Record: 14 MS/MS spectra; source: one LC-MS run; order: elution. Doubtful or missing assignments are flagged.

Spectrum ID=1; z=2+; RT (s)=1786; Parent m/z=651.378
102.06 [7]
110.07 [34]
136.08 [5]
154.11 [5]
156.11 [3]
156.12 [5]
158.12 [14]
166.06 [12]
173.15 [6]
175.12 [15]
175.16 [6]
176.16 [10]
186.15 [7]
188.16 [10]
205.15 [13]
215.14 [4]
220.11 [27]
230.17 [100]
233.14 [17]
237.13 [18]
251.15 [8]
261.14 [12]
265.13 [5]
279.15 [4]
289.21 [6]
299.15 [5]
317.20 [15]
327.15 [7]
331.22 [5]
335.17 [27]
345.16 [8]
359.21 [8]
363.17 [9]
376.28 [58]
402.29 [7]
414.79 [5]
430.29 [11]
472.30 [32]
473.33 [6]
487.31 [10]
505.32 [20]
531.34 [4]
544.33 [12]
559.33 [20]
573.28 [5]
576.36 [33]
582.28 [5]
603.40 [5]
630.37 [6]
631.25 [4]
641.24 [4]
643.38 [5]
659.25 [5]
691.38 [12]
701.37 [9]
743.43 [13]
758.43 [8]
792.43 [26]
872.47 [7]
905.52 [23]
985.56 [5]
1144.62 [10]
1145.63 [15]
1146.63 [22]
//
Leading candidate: (+229.16)-SLEAQAD(-18.01)K(+229.16) [90%]
Monoisotopic mass: 1300.7393 Da
Bond coverage: 6 of 7
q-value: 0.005
Precursor neutral mass: 1300.741 Da
Marked peaks:
ion	m/z
tag ion	230.17
y1	376.28
b3	559.33
b1	317.20
y5	743.43
y3	544.33
b2	430.29
b5	758.43
a2	402.29
immonium E	102.06
y6	872.47
a1	289.21
b4	630.37
y7	985.56
a3	531.34

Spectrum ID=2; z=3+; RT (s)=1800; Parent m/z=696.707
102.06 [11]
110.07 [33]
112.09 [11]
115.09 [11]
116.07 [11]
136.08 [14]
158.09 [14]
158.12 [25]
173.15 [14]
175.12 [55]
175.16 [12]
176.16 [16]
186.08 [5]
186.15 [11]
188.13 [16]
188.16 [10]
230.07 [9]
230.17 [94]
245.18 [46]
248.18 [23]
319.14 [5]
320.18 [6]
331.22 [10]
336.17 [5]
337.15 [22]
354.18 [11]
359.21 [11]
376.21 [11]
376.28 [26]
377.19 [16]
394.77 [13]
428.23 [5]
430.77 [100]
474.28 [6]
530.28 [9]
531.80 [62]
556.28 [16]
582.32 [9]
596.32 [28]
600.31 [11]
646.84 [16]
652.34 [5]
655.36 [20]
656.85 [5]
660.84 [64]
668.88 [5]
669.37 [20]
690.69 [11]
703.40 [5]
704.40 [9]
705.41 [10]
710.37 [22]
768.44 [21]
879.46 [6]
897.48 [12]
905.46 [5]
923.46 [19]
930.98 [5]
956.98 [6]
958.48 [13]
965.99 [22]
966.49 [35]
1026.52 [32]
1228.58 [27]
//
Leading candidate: (+229.16)-TK(+229.16)GDSDEEVIQD(-18.01)GVR [85%]; else other [15%]
Monoisotopic mass: 2087.0901 Da
Bond coverage: 11 of 14
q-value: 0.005
Precursor neutral mass: 2087.099 Da
Marked peaks:
ion	m/z
b4^2	430.77
tag ion	230.17
b8^2	660.84
b6^2	531.80
y1	175.12
y9	1026.52
b7^2	596.32
y11	1228.58
b9^2	710.37
y7	768.44
y6	669.37
y5	556.28
y1-NH3	158.09
y8	897.48
y7-NH3^2	376.21
immonium R-NH3	112.09
immonium E	102.06
b1	331.22
b5^2	474.28
b12^2	879.46
y4	428.23
y6-NH3	652.34

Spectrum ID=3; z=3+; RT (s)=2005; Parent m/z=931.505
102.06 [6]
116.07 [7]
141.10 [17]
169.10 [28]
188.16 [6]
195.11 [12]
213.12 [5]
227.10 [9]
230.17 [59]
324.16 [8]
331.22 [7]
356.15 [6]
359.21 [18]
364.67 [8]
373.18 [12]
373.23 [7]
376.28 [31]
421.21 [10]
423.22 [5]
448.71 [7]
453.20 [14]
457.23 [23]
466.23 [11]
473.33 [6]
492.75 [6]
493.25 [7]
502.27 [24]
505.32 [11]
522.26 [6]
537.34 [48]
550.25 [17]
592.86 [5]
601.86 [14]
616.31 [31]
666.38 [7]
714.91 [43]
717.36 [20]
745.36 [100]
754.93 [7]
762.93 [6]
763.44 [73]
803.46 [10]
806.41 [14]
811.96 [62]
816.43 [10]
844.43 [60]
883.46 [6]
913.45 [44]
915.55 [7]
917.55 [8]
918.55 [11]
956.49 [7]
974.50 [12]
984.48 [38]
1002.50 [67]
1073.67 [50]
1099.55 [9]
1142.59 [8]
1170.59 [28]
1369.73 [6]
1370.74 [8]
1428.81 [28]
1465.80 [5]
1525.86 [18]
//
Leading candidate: (+229.16)-EE(+14.02)NEVSAPAPPPEEPNK(+229.16)EK(+229.16) [65%]; else (+229.16)-E(+14.02)ENEVSAPAPPPEEPNK(+229.16)EK(+229.16) [20%]
The peaks do not settle the modification site.
Precursor neutral mass: 2791.493 Da
Marked peaks, assuming the first:
ion	m/z
b4	745.36
y9^2	763.44
b7	1002.50
y10^2	811.96
b5	844.43
tag ion	230.17
y5	1073.67
y5^2	537.34
b6-H2O	913.45
y8^2	714.91
b7-H2O	984.48
b3	616.31
y1	376.28
internal AP	169.10
y8	1428.81
b9	1170.59
b2	502.27
a4	717.36
b1	359.21
y9	1525.86
internal PPPEE	550.25
internal AP-CO	141.10
internal PPEE	453.20
y6^2	601.86
internal PP	195.11
a7	974.50
y2	505.32
a5	816.43
internal PPPE	421.21
y10-NH3^2	803.46
b8	1099.55
internal PE	227.10
internal PPE	324.16
a9	1142.59
y9-NH3^2	754.93
y7^2	666.38
a1	331.22
immonium E	102.06
internal PEE	356.15
y6-H2O^2	592.86

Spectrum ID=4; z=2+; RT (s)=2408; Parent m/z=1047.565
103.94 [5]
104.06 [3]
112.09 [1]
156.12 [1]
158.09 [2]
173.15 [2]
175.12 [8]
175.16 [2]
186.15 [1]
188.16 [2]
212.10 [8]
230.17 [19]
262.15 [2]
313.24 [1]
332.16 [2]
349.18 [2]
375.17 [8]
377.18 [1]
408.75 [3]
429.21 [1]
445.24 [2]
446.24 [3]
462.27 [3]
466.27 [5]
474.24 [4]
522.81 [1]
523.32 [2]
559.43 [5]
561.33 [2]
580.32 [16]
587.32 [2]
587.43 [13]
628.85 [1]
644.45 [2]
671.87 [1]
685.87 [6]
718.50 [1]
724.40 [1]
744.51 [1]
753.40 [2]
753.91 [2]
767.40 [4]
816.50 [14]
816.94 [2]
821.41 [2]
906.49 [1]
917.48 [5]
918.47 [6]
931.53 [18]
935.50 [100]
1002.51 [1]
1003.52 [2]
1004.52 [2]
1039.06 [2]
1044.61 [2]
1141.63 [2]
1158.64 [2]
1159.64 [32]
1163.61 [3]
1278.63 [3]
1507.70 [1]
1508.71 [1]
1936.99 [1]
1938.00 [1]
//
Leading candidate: (+229.16)-K(+229.16)GGDDLDPNYVLSSR [99%]
Monoisotopic mass: 2093.1159 Da
Bond coverage: 13 of 14
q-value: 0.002
Precursor neutral mass: 2093.115 Da
Marked peaks:
ion	m/z
y8	935.50
b7	1159.64
tag ion	230.17
b5	931.53
b7^2	580.32
b4	816.50
b1	587.43
internal PN	212.10
internal PNY	375.17
y1	175.12
b9^2	685.87
y8-NH3	918.47
y8-H2O	917.48
a1	559.43
internal PNYV	474.24
b10^2	767.40
y10	1163.61
y4	462.27
y11	1278.63
internal PNYVL	587.32
b11^2	816.94
y3	349.18
b7-H2O	1141.63
b2	644.45
y1-NH3	158.09
b6	1044.61
y7-NH3	821.41
y3-NH3	332.16
y2	262.15
parent-NH3^2	1039.06
y5	561.33
y4-NH3	445.24
immonium R-NH3	112.09
y14+i	1508.71
b8^2	628.85
y14	1507.70
y6	724.40
internal NYV	377.18

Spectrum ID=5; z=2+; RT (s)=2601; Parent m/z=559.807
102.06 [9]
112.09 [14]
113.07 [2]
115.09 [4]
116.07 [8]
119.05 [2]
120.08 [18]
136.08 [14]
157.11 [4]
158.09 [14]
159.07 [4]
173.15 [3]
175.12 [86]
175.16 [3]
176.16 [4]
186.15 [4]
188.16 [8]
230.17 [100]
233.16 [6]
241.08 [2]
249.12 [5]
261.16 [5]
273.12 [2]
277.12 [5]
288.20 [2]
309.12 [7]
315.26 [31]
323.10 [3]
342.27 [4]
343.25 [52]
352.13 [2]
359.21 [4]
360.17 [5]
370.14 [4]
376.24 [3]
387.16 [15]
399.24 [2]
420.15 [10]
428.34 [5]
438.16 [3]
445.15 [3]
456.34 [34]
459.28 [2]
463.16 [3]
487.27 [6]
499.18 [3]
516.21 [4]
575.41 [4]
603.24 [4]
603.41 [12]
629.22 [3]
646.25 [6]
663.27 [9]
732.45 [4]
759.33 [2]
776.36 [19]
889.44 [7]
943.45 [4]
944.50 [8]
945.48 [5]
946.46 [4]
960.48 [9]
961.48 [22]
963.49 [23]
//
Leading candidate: (+229.16)-IIFED(-18.01)DR [85%]; else other [15%]
Monoisotopic mass: 1117.5971 Da
Bond coverage: 5 of 6
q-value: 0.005
Precursor neutral mass: 1117.599 Da
Marked peaks:
ion	m/z
tag ion	230.17
y1	175.12
b1	343.25
b2	456.34
a1	315.26
y6	776.36
immonium F	120.08
y3	387.16
immonium R-NH3	112.09
y1-NH3	158.09
b3	603.41
y5	663.27
immonium E	102.06
b6	944.50
y5-NH3	646.25
internal IF-CO	233.16
internal IF	261.16
internal FE	277.12
internal FE-CO	249.12
a2	428.34
a3	575.41
y1-H2O	157.11
y3-NH3	370.14
y4	516.21
b4	732.45
y4-NH3	499.18
y6-NH3	759.33
y2-NH3	273.12

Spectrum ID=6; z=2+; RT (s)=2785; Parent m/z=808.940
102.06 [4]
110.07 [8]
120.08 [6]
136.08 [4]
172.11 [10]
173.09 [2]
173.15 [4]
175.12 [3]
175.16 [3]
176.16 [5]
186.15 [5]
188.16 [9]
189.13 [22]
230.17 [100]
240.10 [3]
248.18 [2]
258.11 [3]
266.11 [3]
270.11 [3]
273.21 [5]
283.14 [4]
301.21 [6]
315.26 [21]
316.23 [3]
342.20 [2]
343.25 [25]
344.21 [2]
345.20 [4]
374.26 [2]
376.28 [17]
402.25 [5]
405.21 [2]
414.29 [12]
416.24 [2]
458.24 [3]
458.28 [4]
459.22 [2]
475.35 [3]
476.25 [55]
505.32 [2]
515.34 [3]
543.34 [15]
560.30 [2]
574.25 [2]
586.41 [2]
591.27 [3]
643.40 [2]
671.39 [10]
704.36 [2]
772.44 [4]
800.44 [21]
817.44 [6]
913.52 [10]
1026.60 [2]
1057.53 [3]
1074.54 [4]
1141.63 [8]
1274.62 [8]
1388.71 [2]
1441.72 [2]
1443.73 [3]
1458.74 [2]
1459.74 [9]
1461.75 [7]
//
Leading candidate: (+229.16)-IAEQELLDASER(+14.02) [45%]; else (+229.16)-IAEQELLDASE(+14.02)R [45%]
The peaks do not settle the modification site.
Precursor neutral mass: 1615.865 Da
Marked peaks, assuming the first:
ion	m/z
tag ion	230.17
y4	476.25
b1	343.25
y1	189.13
a1	315.26
b5	800.44
b3	543.34
b2	414.29
b4	671.39
b6	913.52
y1-NH3	172.11
b8	1141.63
y11	1274.62
y7	817.44
immonium E	102.06
y9	1074.54
a5	772.44
y5	591.27
y4-H2O	458.24
a3	515.34
internal EQ	258.11
y9-NH3	1057.53
internal EQ-H2O	240.10
b7	1026.60
a4	643.40
y3	405.21
y6	704.36
y4-NH3	459.22
y5-NH3	574.25
internal LLD	342.20

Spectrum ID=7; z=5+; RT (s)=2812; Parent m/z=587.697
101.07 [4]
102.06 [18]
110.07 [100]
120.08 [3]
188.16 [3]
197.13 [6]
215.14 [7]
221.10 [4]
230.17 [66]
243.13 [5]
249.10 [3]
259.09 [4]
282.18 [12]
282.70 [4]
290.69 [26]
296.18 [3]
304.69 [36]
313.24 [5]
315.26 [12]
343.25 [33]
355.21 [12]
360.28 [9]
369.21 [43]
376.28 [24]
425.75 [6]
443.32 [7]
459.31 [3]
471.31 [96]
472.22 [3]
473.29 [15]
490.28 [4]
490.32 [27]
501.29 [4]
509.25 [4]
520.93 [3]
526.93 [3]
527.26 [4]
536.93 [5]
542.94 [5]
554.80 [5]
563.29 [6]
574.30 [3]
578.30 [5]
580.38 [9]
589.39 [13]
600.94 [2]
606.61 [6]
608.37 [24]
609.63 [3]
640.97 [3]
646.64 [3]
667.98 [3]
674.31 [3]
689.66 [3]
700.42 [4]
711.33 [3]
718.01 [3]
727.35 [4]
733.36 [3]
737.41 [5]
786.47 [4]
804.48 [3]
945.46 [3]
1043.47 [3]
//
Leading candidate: (+229.16)-IQHELEEAEERADIAESQVNK(+229.16) with a calcium ion in place of two protons (+37.947 Da); the site is not settled [45%]; else (+229.16)-LQHELEEAEERADIAESQVNK(+229.16) + a calcium ion in place of two protons (+37.947 Da) (site open) [45%]
The I/L forms fit the peaks equally well.
Precursor neutral mass: 2933.449 Da
Marked peaks, assuming the first:
ion	m/z
immonium H	110.07
b2	471.31
tag ion	230.17
b4^2	369.21
b3^2	304.69
b1	343.25
y2	490.32
y1	376.28
b3	608.37
immonium E	102.06
y2-NH3	473.29
y3	589.39
a1	315.26
a3	580.38
a2	443.32
internal EL-CO	215.14
b5^2	425.75
b4	737.41
y8^2	578.30
b7^2	554.80
y12^3	542.94
internal EL	243.13
b6^2	490.28
immonium Q	101.07
y5-H2O	786.47
y4-NH3	700.42
internal EE	259.09
y17^3	733.36
b3-NH3^2	296.18
y14^3	609.63
internal ERAD	472.22
y5	804.48

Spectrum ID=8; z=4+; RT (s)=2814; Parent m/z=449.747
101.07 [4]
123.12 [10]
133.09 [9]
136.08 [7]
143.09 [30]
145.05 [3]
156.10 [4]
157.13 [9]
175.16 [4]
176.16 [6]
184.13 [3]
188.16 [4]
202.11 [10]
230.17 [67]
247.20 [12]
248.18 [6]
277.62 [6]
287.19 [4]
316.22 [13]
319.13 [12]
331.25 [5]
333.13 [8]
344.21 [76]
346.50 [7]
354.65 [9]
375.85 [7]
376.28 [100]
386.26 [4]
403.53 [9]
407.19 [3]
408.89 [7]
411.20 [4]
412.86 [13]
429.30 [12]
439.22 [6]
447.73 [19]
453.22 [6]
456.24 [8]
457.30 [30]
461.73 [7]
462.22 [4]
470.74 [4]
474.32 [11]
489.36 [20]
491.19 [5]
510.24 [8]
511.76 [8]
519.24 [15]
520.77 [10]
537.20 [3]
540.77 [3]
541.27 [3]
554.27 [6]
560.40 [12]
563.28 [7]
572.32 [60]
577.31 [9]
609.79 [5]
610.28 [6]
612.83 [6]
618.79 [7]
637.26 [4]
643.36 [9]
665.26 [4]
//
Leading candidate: (+229.16)-NLDALENAQAIK(+229.16) plus a calcium ion in place of two protons (+37.947 Da), site not determined [90%]
Precursor neutral mass: 1794.959 Da
Marked peaks:
ion	m/z
y1	376.28
b1	344.21
tag ion	230.17
b3	572.32
b2	457.30
y2	489.36
a1	316.22
a2	429.30
y3	560.40
y7^2	520.77
b4	643.36
y8^2	577.31
y7-H2O^2	511.76
y9^2	612.83
immonium Q	101.07

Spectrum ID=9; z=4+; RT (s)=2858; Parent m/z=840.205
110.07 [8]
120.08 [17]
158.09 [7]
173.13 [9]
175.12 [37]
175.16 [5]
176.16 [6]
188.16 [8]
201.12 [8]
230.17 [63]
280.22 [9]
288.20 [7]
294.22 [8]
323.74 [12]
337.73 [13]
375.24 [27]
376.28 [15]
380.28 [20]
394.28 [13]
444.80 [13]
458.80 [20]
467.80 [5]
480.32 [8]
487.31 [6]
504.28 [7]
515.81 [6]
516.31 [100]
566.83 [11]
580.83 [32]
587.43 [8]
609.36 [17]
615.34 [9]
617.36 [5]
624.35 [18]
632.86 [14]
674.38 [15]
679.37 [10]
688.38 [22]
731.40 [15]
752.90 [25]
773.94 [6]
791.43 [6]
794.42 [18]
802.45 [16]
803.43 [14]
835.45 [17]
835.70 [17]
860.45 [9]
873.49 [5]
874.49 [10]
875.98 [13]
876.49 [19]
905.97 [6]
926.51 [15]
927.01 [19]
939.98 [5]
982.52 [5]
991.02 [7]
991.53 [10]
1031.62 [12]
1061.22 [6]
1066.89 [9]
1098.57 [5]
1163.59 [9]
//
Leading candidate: (+229.16)-K(+229.16)SLEDESQETFGSLEK(+229.16)ENLESLR with an M+2 precursor [99%]
Monoisotopic mass: 3354.7763 Da
Bond coverage: 20 of 22
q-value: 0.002
Precursor neutral mass: 3356.791 Da (M+2 peak)
Marked peaks:
ion	m/z
b5^2	516.31
tag ion	230.17
y1	175.12
b6^2	580.83
y3	375.24
b9^2	752.90
b8^2	688.38
b4^2	458.80
y14^2+i	927.01
y13^2+i	876.49
b10-H2O^2	794.42
b7^2	624.35
parent-NH3^4	835.45
immonium F	120.08
y8^2	609.36
parent-NH3^4+i	835.70
y12^2	802.45
y6	731.40
y14^2	926.51
b3^2	394.28
b2^2	337.73
y13^2	875.98
b5	1031.62
b8-H2O^2	679.37
y15^2+i	991.53
internal SL-CO	173.13
b7-H2O^2	615.34
y7	860.45
b1^2	294.22
b1	587.43
internal SL	201.12
y2	288.20
y15^2	991.02
y4	504.28
y1-NH3	158.09
internal EK(+229.16)	487.31
y11^2	773.94
y15-NH3^2	982.52
y5	617.36
b13-H2O^2	939.98
y17^2	1098.57

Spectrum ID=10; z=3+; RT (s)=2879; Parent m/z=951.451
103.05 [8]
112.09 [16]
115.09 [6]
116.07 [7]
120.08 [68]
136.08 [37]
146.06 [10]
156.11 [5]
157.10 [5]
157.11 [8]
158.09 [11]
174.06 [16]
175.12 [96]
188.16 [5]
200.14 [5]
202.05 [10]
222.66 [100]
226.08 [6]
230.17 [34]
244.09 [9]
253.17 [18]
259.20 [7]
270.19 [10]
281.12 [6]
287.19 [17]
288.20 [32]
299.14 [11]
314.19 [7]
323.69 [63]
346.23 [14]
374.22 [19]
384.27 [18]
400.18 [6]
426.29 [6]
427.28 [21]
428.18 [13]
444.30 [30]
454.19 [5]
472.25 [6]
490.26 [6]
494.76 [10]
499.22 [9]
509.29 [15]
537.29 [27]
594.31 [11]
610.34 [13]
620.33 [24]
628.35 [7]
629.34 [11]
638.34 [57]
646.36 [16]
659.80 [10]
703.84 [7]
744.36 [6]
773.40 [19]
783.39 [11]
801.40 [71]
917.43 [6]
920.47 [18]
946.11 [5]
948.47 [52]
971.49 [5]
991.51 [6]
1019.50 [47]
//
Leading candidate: (+229.16)-GSYTYFAPSNEAW(+31.99)ENLDSDIRR [85%]; else other [15%]
Monoisotopic mass: 2851.3252 Da
Bond coverage: 12 of 21
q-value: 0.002
Precursor neutral mass: 2851.331 Da
Marked peaks:
ion	m/z
y3^2	222.66
y1	175.12
b5	801.40
immonium F	120.08
y5^2	323.69
b4	638.34
b6	948.47
b7	1019.50
immonium Y	136.08
tag ion	230.17
y3	444.30
b3	537.29
b4-H2O	620.33
y3-NH3	427.28
a5	773.40
b2	374.22
a6	920.47
b1	287.19
immonium R-NH3	112.09
y5	646.36
a3	509.29
a2	346.23
internal YTY	428.18
a4	610.34
b5-H2O	783.39
y1-NH3	158.09
y5-NH3	629.34
internal PSN	299.14
y10-NH3^2	659.80
internal IR	270.19
y8^2	494.76
internal PSNEA	499.22
internal NE	244.09
y1-H2O	157.11
y5-H2O	628.35
y2-NH3	314.19
a1	259.20
y11^2	703.84
y6-NH3	744.36
a7	991.51
internal NE-H2O	226.08
internal PSN-H2O	281.12
internal SDIR	472.25
y3-H2O	426.29
y15^2	917.43
y8-NH3	971.49

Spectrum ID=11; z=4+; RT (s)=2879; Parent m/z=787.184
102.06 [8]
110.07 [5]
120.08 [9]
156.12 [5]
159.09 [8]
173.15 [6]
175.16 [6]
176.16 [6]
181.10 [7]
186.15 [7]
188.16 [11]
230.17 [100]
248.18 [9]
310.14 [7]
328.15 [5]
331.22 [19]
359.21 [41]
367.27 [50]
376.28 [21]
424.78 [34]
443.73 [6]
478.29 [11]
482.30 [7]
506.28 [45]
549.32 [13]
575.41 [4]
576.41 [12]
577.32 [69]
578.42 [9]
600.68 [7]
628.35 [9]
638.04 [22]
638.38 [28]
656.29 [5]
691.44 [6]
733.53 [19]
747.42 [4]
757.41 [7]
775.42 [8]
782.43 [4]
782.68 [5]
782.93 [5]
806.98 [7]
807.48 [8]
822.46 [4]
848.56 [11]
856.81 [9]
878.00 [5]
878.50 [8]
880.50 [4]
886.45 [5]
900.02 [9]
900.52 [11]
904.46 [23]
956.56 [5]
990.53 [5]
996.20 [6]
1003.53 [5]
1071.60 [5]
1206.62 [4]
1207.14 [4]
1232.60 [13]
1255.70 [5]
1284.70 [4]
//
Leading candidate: (+229.16)-EFAPTEVNDIWK(+229.16)YEDDK(+229.16)K(+229.16) with an M+2 precursor [99%]
Monoisotopic mass: 3142.6998 Da
Bond coverage: 14 of 17
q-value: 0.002
Precursor neutral mass: 3144.707 Da (M+2 peak)
Marked peaks:
ion	m/z
tag ion	230.17
b3	577.32
y2^2	367.27
b2	506.28
b1	359.21
y3^2	424.78
y9^3+i	638.38
b6	904.46
y9^3	638.04
y1	376.28
a1	331.22
y2	733.53
b9	1232.60
a3	549.32
y8^2+i	900.52
a2	478.29
y3	848.56
immonium F	120.08
y6^2	628.35
y8^2	900.02
b5	775.42
y7^2+i	807.48
immonium W	159.09
immonium E	102.06
y4^2	482.30
internal PTE-H2O	310.14
y7^2	806.98
b5-H2O	757.41
y9^2	956.56
y6	1255.70
parent-NH3^4+2i	782.93
internal PTE	328.15
b6-H2O	886.45
parent-NH3^4+i	782.68
b7	1003.53
internal PTEVND	656.29
parent-NH3^4	782.43
y12^3	747.42

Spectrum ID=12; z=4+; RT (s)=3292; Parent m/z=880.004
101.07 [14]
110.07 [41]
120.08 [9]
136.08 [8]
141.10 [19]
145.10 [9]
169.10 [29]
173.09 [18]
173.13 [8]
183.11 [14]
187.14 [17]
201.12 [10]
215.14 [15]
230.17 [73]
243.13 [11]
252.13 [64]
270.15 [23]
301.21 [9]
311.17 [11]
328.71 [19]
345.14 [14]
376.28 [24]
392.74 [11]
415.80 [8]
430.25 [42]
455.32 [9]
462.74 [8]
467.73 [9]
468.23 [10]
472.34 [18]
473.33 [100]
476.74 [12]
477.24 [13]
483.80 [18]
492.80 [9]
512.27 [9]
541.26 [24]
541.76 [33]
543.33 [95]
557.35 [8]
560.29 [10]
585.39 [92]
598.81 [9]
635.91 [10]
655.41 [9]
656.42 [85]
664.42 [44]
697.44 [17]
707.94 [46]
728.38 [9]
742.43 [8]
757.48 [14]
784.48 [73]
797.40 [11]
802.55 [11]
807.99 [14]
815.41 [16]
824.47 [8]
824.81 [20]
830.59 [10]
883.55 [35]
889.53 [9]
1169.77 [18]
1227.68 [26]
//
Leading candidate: (+229.16)-AELIQVTAGDPATLEYTVSGTPELK(+229.16)PK(+229.16) with an M+1 precursor [99%]
Monoisotopic mass: 3514.9743 Da
Bond coverage: 18 of 26
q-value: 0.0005
Precursor neutral mass: 3515.987 Da (M+1 peak)
Marked peaks:
ion	m/z
y2	473.33
b3	543.33
y6^2	585.39
b4	656.42
tag ion	230.17
b5	784.48
internal PAT-H2O	252.13
y9^2	707.94
y8^2	664.42
b2	430.25
b6	883.55
internal PA	169.10
b10	1227.68
y1	376.28
internal PAT	270.15
internal PA-CO	141.10
y4^2	472.34
internal TA	173.09
y6	1169.77
internal TL-CO	187.14
internal PELK(+229.16)	697.44
internal TL	215.14
y10^2	757.48
internal VT-H2O	183.11
immonium Q	101.07
y11^2	807.99
internal TAGD	345.14
internal EL	243.13
y7^2	635.91
y3	830.59
internal VT	201.12
internal TA-CO	145.10
b1	301.21
y12^2	889.53
internal PATLE	512.27
y2-H2O	455.32
y8-H2O^2	655.41
immonium Y	136.08
internal VT-CO	173.13
y3^2	415.80

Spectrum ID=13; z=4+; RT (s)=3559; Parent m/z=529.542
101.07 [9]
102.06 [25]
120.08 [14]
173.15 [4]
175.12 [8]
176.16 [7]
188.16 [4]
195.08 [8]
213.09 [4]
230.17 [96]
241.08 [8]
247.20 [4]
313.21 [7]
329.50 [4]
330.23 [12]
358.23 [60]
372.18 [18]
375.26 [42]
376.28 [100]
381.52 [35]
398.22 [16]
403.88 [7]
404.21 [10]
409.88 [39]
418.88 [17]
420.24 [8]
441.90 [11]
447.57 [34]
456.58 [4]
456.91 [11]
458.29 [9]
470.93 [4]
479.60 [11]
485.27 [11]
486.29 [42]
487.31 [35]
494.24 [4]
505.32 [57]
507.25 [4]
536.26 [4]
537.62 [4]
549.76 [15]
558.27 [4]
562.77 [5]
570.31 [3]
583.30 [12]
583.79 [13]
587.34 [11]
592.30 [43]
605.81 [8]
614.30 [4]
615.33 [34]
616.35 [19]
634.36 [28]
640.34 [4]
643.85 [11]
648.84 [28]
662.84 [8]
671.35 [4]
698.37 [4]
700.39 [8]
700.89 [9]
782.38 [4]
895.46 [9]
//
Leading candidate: (+229.16)-QQETLFQLLIEEK(+229.16) + a calcium ion in place of two protons (+37.947 Da) (site open) [90%]
Precursor neutral mass: 2114.139 Da
Marked peaks:
ion	m/z
y1	376.28
tag ion	230.17
b1	358.23
y2	505.32
b2	486.29
y2-H2O	487.31
b3	615.33
immonium E	102.06
immonium F	120.08
a1	330.23
y8^2	643.85
a3	587.34
immonium Q	101.07
a2	458.29
y9^2+i	700.89
y9^2	700.39
b4-H2O	698.37
internal LLIE(+37.95)	507.25
y7^2	570.31

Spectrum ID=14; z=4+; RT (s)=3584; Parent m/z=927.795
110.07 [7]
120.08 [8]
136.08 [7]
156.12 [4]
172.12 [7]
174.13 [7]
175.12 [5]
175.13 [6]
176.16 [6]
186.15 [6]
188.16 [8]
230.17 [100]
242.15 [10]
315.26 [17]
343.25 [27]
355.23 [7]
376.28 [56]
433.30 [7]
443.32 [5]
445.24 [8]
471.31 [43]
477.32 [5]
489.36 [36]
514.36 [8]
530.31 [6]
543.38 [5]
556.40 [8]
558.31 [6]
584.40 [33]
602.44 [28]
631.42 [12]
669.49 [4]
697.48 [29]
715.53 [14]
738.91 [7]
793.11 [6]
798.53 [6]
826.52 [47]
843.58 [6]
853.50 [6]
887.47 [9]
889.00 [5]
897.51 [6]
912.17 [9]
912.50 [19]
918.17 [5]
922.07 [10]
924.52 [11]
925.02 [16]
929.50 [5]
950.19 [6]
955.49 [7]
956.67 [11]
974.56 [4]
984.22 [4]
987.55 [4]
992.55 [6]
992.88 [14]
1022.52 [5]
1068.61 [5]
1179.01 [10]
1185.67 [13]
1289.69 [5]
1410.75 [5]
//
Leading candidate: (+229.16)-LQLLEPFDK(+229.16)WDGK(+229.16)DLEDLQILIK(+229.16) with a sodium ion in place of a proton (+21.982 Da); the site is not settled [90%]
Precursor neutral mass: 3707.151 Da
Marked peaks:
ion	m/z
tag ion	230.17
y1	376.28
b5	826.52
b2	471.31
y2	489.36
b3	584.40
b4	697.48
y3	602.44
b1	343.25
a1	315.26
y4	715.53
b8	1185.67
y6	956.67
internal QL	242.15
y12^2	922.07
immonium F	120.08
a3	556.40
internal QLL	355.23
internal GK(+229.16)D	530.31
a5	798.53
y5	843.58
b17^3	918.17
a2	443.32
a4	669.49

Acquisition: The specimen is from Mus musculus. Sample details: strain: C57BL/6 background; material: tibialis anterior muscle; health: mixed: healthy and Duchenne muscular dystrophy models; multiplexed genotypes: wild type, mdx, mdx52 (3 mice each); fraction: IEF fraction 39. Proteolysis was carried out with trypsin. Tandem mass spectra were obtained on Q Exactive by means of HCD fragmentation.